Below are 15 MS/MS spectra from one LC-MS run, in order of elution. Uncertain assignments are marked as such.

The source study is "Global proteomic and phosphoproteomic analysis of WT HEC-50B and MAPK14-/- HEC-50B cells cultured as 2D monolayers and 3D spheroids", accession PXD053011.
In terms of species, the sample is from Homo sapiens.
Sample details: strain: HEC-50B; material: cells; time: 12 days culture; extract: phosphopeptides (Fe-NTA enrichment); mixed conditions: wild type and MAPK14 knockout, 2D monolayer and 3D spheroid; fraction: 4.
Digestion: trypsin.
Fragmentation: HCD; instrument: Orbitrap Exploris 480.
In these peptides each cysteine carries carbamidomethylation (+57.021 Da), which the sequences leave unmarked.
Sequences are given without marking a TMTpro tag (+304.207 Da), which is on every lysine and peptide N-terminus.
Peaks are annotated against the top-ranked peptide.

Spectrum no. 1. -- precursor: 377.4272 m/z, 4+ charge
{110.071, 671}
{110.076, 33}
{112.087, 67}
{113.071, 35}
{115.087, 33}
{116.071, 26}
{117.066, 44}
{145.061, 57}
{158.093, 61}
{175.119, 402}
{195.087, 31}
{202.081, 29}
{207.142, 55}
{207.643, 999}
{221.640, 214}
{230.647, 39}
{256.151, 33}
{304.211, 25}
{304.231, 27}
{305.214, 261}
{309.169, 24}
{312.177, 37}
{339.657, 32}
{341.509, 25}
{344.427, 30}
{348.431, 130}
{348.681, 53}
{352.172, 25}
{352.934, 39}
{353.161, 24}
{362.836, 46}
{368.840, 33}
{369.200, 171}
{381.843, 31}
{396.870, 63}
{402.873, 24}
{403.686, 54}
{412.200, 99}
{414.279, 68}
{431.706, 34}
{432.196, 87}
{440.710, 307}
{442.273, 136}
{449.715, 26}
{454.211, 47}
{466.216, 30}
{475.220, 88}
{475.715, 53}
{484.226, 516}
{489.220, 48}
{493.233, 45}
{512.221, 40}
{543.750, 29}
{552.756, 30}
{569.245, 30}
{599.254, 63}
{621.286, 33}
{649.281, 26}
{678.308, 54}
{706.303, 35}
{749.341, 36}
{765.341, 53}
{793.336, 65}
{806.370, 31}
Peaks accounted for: 175.12 y1, 312.18 y2, 369.20 y3, 484.23 y4, 442.27 b1, 221.64 b1^2, 158.09 y1-NH3, 352.17 y3-NH3, 466.22 y4-H2O, 412.20 y8-H3PO4^2, 440.71 y9-H3PO4^2, 256.15 b2-H2O^2, 414.28 a1, 352.93 precursor-H3PO4^4, 117.07 internal-SG-CO, 145.06 internal-SG, 195.09 internal-GH, 202.08 internal-SGG, 110.07 Imm-H, 112.09 Imm-R-NH3, 305.21 tag ion
Putative peptide: HSGGGS[Phospho]RDGHR (0.70); or HS[Phospho]GGGSRDGHR (0.30)
Taxon: Homo sapiens

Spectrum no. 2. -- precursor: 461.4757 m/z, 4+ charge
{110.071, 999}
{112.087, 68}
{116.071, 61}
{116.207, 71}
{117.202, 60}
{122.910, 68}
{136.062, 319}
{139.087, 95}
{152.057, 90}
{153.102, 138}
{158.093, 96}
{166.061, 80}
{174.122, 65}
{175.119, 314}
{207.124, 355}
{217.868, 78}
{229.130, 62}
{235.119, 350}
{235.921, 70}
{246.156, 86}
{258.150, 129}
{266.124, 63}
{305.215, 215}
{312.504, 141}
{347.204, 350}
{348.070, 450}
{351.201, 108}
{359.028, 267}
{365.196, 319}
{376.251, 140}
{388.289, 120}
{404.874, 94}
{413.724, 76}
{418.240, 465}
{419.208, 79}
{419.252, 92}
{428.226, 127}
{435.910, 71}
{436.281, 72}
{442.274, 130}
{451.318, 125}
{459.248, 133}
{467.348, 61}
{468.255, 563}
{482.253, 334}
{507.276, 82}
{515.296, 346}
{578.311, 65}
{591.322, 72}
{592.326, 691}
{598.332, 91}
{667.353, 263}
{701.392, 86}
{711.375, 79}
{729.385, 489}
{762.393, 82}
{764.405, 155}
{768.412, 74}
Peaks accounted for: 175.12 y1, 246.16 y2, 347.20 y3, 418.24 y4, 515.30 y5, 258.15 y5^2, 376.25 b1, 592.33 b3, 729.39 b4, 365.20 b4^2, 413.72 b5^2, 482.25 b6^2, 158.09 y1-NH3, 229.13 y2-NH3, 598.33 y6-H3PO4, 711.38 b4-H2O, 701.39 a4, 207.12 internal-HP-CO, 235.12 internal-HP, 110.07 Imm-H, 112.09 Imm-R-NH3, 305.22 tag ion
Putative peptide: ATDHPHPST[Phospho]PATAR (0.80); or ATDHPHPS[Phospho]TPATAR (0.15)
Taxon: Homo sapiens

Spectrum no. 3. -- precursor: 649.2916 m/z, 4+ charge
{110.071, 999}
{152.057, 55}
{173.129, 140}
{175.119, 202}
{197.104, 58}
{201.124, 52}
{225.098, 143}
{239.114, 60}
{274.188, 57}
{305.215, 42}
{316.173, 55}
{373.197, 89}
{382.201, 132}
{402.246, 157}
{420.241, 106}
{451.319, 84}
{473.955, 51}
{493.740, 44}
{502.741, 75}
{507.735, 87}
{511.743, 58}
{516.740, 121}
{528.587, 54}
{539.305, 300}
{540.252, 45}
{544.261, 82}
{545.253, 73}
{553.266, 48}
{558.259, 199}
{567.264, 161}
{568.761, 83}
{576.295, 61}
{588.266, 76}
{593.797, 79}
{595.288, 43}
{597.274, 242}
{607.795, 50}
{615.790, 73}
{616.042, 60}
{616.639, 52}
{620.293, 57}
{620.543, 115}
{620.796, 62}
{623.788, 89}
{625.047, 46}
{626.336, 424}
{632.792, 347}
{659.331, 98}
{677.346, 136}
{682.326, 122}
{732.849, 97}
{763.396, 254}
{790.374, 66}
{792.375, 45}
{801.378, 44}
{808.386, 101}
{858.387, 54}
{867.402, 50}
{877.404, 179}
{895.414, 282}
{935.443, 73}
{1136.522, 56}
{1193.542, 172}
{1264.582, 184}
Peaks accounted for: 175.12 y1, 274.19 y2, 402.25 y3, 539.31 y4, 626.34 y5, 763.40 y6, 382.20 y6^2, 935.44 y8, 511.74 y9^2, 540.25 y10^2, 1136.52 y11, 568.76 y11^2, 1193.54 y12, 597.27 y12^2, 1264.58 y13, 632.79 y13^2, 682.33 y14^2, 732.85 y15^2, 801.38 y16^2, 420.24 b1, 373.20 y6-H2O^2, 502.74 y9-H2O^2, 588.27 y12-H2O^2, 623.79 y13-H2O^2, 792.38 y16-H2O^2, 576.30 b3-H3PO4, 677.35 b4-H3PO4, 808.39 b5-H3PO4, 895.41 b6-H3PO4, 516.74 b7-H3PO4^2, 567.26 b8-H3PO4^2, 173.13 internal-TV-CO, 197.10 internal-SH-CO, 201.12 internal-TV, 225.10 internal-SH, 239.11 internal-HT, 110.07 Imm-H, 305.22 tag ion
Putative peptide: DSS[Phospho]TMSHTVAGGGSGDHSHQVR (0.35); or DS[Phospho]STMSHTVAGGGSGDHSHQVR (0.30); or DSSTMS[Phospho]HTVAGGGSGDHSHQVR (0.15); or DSST[Phospho]MSHTVAGGGSGDHSHQVR (0.15)
Taxon: Homo sapiens

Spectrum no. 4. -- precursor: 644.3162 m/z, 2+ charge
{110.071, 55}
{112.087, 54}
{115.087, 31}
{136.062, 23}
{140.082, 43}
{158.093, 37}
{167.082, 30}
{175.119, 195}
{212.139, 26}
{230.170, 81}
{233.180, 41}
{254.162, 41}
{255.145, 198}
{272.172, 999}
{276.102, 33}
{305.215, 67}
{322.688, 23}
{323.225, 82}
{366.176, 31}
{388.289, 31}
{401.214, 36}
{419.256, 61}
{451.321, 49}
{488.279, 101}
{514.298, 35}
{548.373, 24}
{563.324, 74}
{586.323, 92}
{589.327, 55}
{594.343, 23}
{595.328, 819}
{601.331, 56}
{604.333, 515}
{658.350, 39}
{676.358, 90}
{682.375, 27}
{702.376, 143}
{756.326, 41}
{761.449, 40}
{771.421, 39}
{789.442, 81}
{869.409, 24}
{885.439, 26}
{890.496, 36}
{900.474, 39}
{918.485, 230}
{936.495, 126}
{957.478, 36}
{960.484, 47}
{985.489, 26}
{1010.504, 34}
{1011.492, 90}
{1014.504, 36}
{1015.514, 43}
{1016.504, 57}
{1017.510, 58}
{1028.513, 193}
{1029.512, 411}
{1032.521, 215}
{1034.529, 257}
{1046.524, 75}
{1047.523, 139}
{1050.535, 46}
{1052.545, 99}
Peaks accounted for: 175.12 y1, 272.17 y2, 401.21 y3, 514.30 y4, 601.33 y5, 702.38 y6, 419.26 b1, 158.09 y1-NH3, 254.16 y2-H2O, 255.15 y2-NH3, 488.28 b2-H3PO4, 589.33 b3-H3PO4, 676.36 b4-H3PO4, 756.33 b4-H2O, 789.44 b5-H3PO4, 869.41 b5-H2O, 918.49 b6-H3PO4, 595.33 precursor-H3PO4^2, 112.09 Imm-R-NH3, 305.22 tag ion
Putative peptide: NS[Phospho]TSIEPR (0.99)
Precursor mass error: -1.1 ppm | Taxon: Homo sapiens

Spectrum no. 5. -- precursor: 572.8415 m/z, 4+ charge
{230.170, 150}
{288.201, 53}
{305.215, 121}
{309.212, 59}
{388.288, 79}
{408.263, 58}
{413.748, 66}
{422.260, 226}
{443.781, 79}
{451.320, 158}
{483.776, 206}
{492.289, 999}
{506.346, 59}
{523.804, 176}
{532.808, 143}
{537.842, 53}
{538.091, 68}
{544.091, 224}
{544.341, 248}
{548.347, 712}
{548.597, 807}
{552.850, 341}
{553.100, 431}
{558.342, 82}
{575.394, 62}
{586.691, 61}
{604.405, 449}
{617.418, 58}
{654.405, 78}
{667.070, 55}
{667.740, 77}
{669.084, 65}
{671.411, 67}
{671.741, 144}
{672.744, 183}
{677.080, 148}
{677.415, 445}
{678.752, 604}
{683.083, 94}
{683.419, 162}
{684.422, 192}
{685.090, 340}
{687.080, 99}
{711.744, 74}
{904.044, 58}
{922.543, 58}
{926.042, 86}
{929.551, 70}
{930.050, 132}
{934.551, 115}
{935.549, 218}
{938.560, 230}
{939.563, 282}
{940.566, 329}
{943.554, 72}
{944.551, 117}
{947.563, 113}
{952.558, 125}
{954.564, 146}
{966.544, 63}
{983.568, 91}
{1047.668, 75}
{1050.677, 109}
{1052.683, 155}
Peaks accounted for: 451.32 y1, 506.35 y3^2, 604.41 y5^2, 617.42 b2, 309.21 b2^2, 422.26 b4^2, 413.75 b4-NH3^2, 983.57 b6-H3PO4, 492.29 b6-H3PO4^2, 548.35 precursor-H3PO4^4, 305.22 tag ion, 548.60 precursor-H3PO4^4+i
Putative peptide: RRPEAS[Phospho]PVQKK (0.99)
Precursor mass error: +0.9 ppm | Taxon: Homo sapiens

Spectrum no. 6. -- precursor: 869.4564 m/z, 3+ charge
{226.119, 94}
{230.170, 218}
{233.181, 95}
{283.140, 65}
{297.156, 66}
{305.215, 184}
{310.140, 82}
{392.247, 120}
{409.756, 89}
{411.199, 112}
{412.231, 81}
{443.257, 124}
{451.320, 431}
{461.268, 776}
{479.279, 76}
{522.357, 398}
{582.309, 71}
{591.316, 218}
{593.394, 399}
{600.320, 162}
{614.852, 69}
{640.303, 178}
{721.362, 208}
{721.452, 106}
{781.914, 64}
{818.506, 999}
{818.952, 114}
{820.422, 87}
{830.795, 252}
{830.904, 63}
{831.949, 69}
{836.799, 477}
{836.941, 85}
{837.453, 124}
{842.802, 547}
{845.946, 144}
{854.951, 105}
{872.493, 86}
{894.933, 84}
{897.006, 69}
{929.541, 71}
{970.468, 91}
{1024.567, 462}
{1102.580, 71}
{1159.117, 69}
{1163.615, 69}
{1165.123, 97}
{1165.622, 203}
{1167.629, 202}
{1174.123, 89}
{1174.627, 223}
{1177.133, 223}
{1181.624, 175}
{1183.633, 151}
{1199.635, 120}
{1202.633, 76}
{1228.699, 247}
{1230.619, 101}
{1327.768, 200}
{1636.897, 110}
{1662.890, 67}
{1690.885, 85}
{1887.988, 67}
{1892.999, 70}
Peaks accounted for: 451.32 y1, 522.36 y2, 593.39 y3, 721.45 y4, 818.51 y5, 409.76 y5^2, 1228.70 y9, 614.85 y9^2, 1327.77 y10, 1636.90 y13, 818.95 y13^2, 897.01 y14^2, 1024.57 y17^2, 392.25 b1, 970.47 b6, 640.30 b9^2, 830.90 b13^2, 894.93 b14^2, 929.54 y6-NH3, 461.27 b2-H3PO4, 872.49 b6-H3PO4, 1181.62 b9-H3PO4, 591.32 b9-H3PO4^2, 781.91 b13-H3PO4^2, 1690.89 b14-H3PO4, 845.95 b14-H3PO4^2, 836.80 precursor-H3PO4^3, 226.12 internal-QP, 283.14 internal-PGQ, 297.16 internal-PQA, 310.14 internal-PPD, 411.20 internal-PGQQ, 412.23 internal-PSAR, 305.22 tag ion
Putative peptide: SS[Phospho]PSARPPDVPGQQPQAAK (0.80); or SSPS[Phospho]ARPPDVPGQQPQAAK (0.20)
Taxon: Homo sapiens

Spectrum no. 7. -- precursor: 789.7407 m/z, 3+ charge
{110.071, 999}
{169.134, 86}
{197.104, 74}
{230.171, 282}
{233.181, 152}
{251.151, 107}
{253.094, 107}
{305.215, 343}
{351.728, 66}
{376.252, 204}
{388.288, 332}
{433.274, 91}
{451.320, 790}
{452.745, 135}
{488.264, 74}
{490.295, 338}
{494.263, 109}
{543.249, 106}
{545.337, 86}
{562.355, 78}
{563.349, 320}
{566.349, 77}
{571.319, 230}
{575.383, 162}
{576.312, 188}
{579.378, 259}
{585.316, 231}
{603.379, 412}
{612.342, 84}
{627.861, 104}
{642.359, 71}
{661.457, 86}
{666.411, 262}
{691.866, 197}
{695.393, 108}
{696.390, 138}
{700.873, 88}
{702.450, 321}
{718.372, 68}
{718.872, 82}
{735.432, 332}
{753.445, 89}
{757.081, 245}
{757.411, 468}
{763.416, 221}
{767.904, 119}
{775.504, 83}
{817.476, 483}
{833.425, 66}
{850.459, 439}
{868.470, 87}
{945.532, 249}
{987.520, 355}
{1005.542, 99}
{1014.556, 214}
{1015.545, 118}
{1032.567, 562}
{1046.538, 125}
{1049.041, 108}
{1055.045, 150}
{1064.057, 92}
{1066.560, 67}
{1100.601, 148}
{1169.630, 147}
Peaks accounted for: 451.32 y1, 579.38 y2, 666.41 y3, 543.25 y6^2, 376.25 b1, 490.30 b2, 603.38 b3, 702.45 b4, 817.48 b5, 945.53 b6, 1032.57 b7, 1169.63 b8, 585.32 b8^2, 767.90 b11^2, 562.36 y2-NH3, 735.43 y4-H3PO4, 850.46 y5-H3PO4, 987.52 y6-H3PO4, 494.26 y6-H3PO4^2, 1100.60 y7-H3PO4, 1014.56 b7-H2O, 1015.55 b7-NH3, 576.31 b8-H2O^2, 575.38 a3, 757.08 precursor-H3PO4^3, 251.15 internal-HL, 253.09 internal-HD, 110.07 Imm-H, 305.22 tag ion, 757.41 precursor-H3PO4^3+i
Putative peptide: ANIVDQSHLHDS[Phospho]SQK (0.95)
Precursor mass error: +5.3 ppm | Taxon: Homo sapiens

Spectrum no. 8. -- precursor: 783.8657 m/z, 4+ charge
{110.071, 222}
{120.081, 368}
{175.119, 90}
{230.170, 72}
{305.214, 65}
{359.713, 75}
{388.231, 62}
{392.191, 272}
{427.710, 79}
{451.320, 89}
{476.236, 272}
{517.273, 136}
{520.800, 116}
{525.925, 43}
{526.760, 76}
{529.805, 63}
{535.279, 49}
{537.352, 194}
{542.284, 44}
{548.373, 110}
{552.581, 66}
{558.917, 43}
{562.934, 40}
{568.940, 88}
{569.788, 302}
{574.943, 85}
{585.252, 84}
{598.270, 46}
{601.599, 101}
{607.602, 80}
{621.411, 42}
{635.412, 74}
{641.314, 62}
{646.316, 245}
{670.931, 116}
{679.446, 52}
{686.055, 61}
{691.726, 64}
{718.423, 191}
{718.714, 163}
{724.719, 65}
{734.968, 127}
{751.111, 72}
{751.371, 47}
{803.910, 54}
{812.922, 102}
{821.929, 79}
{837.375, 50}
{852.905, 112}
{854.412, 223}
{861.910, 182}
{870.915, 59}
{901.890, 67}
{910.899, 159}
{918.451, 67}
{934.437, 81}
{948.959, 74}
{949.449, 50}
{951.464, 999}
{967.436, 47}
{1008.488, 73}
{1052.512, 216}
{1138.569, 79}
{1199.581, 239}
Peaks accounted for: 175.12 y1, 388.23 y3, 517.27 y4, 646.32 y5, 392.19 y6^2, 854.41 y7, 427.71 y7^2, 951.46 y8, 476.24 y8^2, 1052.51 y9, 526.76 y9^2, 1199.58 y10, 948.96 y17^2, 535.28 b6^2, 910.90 b13^2, 607.60 b13^3, 967.44 b14^2, 934.44 y8-NH3, 718.42 b4-H3PO4, 359.71 b4-H3PO4^2, 1138.57 b7-H3PO4, 569.79 b7-H3PO4^2, 861.91 b13-H3PO4^2, 901.89 b13-H2O^2, 918.45 b14-H3PO4^2, 585.25 internal-PPSSSE, 110.07 Imm-H, 120.08 Imm-F, 305.21 tag ion
Putative peptide: RTSS[Phospho]PRS[Phospho]PPSSSEIFTPAHEENVR (0.80); or RTS[Phospho]SPRS[Phospho]PPSSSEIFTPAHEENVR (0.10); or RT[Phospho]SSPRS[Phospho]PPSSSEIFTPAHEENVR (0.05)
Taxon: Homo sapiens

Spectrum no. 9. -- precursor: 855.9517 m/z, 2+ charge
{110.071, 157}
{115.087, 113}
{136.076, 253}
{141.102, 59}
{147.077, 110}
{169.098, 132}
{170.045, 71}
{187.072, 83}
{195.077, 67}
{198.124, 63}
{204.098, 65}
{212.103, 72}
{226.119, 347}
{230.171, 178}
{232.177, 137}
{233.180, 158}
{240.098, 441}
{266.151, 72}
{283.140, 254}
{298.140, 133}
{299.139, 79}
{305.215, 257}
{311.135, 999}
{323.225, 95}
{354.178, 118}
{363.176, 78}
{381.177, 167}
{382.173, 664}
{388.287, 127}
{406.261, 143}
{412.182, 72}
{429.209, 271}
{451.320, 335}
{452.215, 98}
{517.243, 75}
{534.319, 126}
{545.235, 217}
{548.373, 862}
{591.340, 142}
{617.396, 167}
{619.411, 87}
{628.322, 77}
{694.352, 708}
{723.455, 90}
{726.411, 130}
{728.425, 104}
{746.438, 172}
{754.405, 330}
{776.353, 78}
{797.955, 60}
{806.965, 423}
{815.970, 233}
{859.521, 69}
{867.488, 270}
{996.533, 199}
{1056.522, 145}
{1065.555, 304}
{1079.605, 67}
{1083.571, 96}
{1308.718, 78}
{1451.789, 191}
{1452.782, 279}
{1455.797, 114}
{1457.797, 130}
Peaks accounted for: 451.32 y1, 548.37 y2, 406.26 b1, 534.32 b2, 591.34 b3, 754.41 b4, 867.49 b5, 996.53 b6, 617.40 y3-H3PO4, 746.44 y4-H3PO4, 859.52 y5-H3PO4, 1079.61 y7-H3PO4, 1065.56 b7-H3PO4, 726.41 a4, 806.97 precursor-H3PO4^2, 136.08 Imm-Y, 305.22 tag ion
Putative peptide: TQGYLES[Phospho]PK (0.99)
Precursor mass error: +0.1 ppm | Taxon: Homo sapiens

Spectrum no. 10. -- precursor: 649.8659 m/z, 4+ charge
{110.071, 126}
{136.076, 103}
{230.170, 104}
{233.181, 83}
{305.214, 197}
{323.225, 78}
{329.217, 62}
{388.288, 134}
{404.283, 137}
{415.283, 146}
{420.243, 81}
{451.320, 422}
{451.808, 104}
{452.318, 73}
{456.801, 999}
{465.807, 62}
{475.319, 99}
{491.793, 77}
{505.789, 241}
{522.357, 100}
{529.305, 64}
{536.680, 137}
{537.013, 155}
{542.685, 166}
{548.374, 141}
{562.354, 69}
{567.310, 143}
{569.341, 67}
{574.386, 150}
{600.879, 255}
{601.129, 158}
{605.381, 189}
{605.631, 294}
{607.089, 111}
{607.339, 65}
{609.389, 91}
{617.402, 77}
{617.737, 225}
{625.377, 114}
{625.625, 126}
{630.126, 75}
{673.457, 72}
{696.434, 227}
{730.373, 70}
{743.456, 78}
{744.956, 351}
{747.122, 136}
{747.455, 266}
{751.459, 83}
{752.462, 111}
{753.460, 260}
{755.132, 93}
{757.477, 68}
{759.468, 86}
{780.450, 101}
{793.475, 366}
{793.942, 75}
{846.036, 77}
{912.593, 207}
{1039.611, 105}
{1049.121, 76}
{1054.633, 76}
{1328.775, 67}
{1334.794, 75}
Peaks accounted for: 451.32 y1, 522.36 y2, 609.39 y3, 793.48 y5, 793.94 y9^2, 404.28 b1, 475.32 b2, 574.39 b3, 673.46 b4, 415.28 b5^2, 505.79 b6^2, 744.96 y9-H3PO4^2, 912.59 b6-H3PO4, 456.80 b6-H3PO4^2, 625.38 precursor-H3PO4^4, 305.21 tag ion, 625.63 precursor-H3PO4^4+i
Putative peptide: VAVVRT[Phospho]PPKS[Phospho]PSSAK (0.99)
Precursor mass error: -1.1 ppm | Taxon: Homo sapiens

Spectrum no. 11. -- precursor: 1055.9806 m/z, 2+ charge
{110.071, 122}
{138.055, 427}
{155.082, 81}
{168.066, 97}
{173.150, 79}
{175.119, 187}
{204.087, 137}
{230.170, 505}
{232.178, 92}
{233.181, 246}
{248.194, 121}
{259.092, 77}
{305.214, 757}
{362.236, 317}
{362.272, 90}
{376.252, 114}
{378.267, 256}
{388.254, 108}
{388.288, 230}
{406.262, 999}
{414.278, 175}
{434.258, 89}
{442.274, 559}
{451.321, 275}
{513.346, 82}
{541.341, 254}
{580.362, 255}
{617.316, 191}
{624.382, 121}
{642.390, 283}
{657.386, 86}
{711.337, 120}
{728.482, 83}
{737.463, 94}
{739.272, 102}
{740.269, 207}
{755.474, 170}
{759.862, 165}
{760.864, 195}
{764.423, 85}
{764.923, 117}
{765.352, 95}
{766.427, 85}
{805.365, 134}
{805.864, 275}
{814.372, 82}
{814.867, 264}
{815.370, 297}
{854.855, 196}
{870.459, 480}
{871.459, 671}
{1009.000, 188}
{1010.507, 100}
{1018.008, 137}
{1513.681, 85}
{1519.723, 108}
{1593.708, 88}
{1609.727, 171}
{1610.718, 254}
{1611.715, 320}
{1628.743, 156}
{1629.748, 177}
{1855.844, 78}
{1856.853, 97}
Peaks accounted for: 175.12 y1, 617.32 y5, 870.46 y8, 406.26 b1, 657.39 b4, 378.27 a1, 305.21 tag ion
Putative peptide: TPPGPCCS[Phospho]PGVGWAQR (0.90)
Precursor mass error: +0.8 ppm | Taxon: Homo sapiens

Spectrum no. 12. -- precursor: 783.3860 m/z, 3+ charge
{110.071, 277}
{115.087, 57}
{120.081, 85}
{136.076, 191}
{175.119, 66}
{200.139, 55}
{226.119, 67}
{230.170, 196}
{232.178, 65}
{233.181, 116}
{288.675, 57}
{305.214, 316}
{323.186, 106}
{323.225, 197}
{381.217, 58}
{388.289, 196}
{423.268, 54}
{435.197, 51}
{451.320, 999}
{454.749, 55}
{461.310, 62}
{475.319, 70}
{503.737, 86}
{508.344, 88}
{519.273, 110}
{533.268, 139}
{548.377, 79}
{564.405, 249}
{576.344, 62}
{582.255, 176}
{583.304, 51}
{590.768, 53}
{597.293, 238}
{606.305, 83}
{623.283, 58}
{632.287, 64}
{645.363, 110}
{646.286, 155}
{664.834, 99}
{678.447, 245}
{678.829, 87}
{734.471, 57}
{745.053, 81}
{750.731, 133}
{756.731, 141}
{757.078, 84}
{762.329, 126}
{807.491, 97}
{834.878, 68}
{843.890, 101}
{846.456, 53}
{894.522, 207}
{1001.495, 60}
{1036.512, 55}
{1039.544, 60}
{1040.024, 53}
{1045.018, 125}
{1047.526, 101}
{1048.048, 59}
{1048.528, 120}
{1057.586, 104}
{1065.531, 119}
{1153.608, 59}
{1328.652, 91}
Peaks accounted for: 451.32 y1, 564.41 y2, 678.45 y3, 807.49 y4, 894.52 y5, 1057.59 y6, 576.34 b2, 288.68 b2^2, 582.26 b7^2, 646.29 b8^2, 645.36 b3-H3PO4, 323.19 b3-H3PO4^2, 435.20 b5-H2O^2, 1065.53 b7-H3PO4, 533.27 b7-H3PO4^2, 597.29 b8-H3PO4^2, 678.83 b9-H3PO4^2, 762.33 b10-H2O^2, 843.89 b12-H3PO4^2, 750.73 precursor-H3PO4^3, 120.08 Imm-F, 136.08 Imm-Y, 305.21 tag ion
Putative peptide: RDS[Phospho]GSFEQYSENIK (0.90); or RDSGS[Phospho]FEQYSENIK (0.05)
Precursor mass error: +0.8 ppm | Taxon: Homo sapiens

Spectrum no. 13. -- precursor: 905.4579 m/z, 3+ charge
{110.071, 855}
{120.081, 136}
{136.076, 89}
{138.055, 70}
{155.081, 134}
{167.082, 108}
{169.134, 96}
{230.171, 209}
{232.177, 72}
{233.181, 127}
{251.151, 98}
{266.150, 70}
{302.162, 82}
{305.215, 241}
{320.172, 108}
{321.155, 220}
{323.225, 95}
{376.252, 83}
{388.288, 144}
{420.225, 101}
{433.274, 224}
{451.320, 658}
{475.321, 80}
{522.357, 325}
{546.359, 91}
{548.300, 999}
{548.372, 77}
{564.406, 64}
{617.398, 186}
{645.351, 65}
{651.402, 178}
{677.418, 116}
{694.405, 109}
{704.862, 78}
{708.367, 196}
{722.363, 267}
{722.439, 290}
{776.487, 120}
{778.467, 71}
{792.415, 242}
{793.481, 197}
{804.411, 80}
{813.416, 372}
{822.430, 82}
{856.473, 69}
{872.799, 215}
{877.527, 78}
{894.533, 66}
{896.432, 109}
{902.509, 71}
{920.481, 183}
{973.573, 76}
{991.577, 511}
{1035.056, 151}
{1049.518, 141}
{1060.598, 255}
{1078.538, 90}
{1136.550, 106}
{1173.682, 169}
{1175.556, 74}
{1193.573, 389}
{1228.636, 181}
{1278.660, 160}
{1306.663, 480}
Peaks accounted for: 451.32 y1, 522.36 y2, 651.40 y3, 722.44 y4, 793.48 y5, 894.53 y6, 991.58 y7, 704.86 y10^2, 433.27 b1, 548.30 b2, 645.35 b3, 792.42 b4, 920.48 b5, 1049.52 b6, 1136.55 b7, 1193.57 b8, 1306.66 b9, 722.36 b10^2, 973.57 y7-H2O, 1060.60 y8-H3PO4, 1173.68 y9-H3PO4, 1035.06 y17-H3PO4^2, 1175.56 b8-H2O, 813.42 b12-H3PO4^2, 1278.66 a9, 872.80 precursor-H3PO4^3, 251.15 internal-LH, 110.07 Imm-H, 120.08 Imm-F, 305.22 tag ion
Putative peptide: QDPFQESGLHLS[Phospho]PTAAEAK (0.99)
Precursor mass error: -3.3 ppm | Taxon: Homo sapiens

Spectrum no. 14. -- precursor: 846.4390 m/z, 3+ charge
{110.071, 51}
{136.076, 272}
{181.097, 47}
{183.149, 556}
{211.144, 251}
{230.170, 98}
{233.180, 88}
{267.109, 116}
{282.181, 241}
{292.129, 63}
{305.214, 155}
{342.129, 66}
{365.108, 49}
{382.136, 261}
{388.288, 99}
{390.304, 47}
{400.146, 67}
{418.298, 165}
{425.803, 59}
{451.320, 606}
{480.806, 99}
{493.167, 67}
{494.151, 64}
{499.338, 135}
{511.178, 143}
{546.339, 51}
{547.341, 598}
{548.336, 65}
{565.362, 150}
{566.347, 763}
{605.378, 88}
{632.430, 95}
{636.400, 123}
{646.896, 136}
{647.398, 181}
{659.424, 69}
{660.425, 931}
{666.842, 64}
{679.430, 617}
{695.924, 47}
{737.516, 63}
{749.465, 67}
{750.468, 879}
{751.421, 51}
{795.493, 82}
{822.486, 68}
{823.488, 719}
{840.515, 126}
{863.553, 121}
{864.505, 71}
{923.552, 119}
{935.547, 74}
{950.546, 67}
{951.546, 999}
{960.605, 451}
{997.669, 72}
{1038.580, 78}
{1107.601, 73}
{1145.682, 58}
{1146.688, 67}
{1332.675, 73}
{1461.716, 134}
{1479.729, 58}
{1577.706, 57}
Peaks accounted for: 451.32 y1, 566.35 y2, 679.43 y3, 750.47 y4, 863.55 y5, 960.61 y6, 480.81 y6^2, 418.30 b1, 547.34 b2, 660.43 b3, 823.49 b4, 951.55 b5, 1038.58 b6, 1577.71 b10, 548.34 y2-H2O, 1107.60 b7-H3PO4, 1479.73 b10-H3PO4, 390.30 a1, 632.43 a3, 795.49 a4, 923.55 a5, 183.15 internal-PI-CO, 211.14 internal-PI, 282.18 internal-PIA, 292.13 internal-YQ, 342.13 internal-DEP, 136.08 Imm-Y, 305.21 tag ion
Putative peptide: LEIYQSS[Phospho]QDEPIALDK (0.95)
Precursor mass error: -0.3 ppm | Taxon: Homo sapiens

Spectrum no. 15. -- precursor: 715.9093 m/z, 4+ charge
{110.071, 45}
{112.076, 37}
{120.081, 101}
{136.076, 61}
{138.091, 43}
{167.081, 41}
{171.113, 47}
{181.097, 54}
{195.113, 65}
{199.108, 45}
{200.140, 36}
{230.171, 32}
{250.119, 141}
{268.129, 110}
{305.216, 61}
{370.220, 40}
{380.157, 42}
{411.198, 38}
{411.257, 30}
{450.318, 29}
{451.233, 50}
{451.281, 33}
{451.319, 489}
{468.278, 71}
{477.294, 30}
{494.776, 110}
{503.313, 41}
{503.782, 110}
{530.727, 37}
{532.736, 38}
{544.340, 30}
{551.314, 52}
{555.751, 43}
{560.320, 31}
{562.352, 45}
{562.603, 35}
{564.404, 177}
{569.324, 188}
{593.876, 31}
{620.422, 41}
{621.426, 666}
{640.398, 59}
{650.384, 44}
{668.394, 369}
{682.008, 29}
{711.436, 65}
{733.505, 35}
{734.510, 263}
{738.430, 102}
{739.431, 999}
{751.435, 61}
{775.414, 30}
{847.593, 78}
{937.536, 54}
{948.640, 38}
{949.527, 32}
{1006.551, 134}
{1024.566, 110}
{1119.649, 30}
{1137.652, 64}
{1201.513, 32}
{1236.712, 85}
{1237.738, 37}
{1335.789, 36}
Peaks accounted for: 451.32 y1, 564.40 y2, 621.43 y3, 734.51 y4, 847.59 y5, 948.64 y6, 468.28 b1, 569.32 b2, 668.39 b3, 739.43 b4, 937.54 b6, 1024.57 b7, 1137.65 b8, 1236.71 b9, 1335.79 b10, 593.88 y8-H2O^2, 551.31 b2-H2O, 650.38 b3-H2O, 1006.55 b7-H2O, 1119.65 b8-H2O, 640.40 a3, 711.44 a4, 171.11 internal-VA, 181.10 internal-PT-H2O, 199.11 internal-PT, 411.20 internal-PGQQ, 136.08 Imm-Y, 305.22 tag ion
Putative peptide: YTVAPTSLVVS[Phospho]PGQQTLLGLK (0.98)
Precursor mass error: +2.5 ppm | Taxon: Homo sapiens